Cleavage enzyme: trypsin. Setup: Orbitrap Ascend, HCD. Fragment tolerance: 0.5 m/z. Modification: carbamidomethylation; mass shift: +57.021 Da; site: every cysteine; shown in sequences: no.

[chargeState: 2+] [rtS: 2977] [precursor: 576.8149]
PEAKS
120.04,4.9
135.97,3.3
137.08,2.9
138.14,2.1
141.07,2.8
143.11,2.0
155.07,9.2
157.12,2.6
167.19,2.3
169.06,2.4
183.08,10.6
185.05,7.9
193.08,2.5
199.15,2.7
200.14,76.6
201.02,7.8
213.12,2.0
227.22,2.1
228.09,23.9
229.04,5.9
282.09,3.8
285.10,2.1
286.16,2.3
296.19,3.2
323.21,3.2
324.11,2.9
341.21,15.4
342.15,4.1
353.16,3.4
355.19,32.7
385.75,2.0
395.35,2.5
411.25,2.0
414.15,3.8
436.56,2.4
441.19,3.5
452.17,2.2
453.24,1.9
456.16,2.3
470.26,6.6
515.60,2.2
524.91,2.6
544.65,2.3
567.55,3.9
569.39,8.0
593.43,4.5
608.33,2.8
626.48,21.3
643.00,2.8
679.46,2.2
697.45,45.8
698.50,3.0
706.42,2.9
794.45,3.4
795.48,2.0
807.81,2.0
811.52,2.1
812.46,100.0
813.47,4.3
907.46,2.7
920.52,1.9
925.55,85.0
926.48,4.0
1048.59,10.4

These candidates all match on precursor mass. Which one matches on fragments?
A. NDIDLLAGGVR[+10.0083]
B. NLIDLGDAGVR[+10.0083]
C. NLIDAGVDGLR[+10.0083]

Choice C, NLIDAGVDGLR[+10.0083]. Count of matched b and y ions: 3 for A, 9 for B and 12 for C.

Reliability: very strong, 99%
Fragment ions:
- 185.05: y1
- 355.19: y3
- 470.26: y4
- 569.39: y5
- 626.48: y6
- 697.45: y7
- 812.46: y8
- 925.55: y9
- 228.09: b2
- 341.21: b3
- 167.19: y1-18
- 452.17: y4-18
- 608.33: y6-18
- 679.46: y7-18
- 794.45: y8-18
- 907.46: y9-18
- 323.21: b3-18
- 200.14: a2
- 698.50: y7+i
- 813.47: y8+i
- 926.48: y9+i